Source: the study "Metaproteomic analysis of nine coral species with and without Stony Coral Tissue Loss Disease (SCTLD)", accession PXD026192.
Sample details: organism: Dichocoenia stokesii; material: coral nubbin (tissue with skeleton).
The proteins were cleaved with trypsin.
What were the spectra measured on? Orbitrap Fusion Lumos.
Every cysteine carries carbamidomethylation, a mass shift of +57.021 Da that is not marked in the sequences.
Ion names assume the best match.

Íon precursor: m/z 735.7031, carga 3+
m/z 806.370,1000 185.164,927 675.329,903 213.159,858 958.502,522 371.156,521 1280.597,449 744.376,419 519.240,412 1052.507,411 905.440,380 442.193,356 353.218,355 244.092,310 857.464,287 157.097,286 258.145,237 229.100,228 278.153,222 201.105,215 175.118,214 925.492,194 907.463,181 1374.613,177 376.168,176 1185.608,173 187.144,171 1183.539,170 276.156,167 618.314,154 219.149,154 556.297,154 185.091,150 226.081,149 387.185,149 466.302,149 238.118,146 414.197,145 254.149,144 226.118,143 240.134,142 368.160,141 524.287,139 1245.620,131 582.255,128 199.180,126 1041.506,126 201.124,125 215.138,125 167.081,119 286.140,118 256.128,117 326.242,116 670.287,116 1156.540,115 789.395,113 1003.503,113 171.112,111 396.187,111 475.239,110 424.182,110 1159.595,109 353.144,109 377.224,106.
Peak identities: -
Match: no reliable match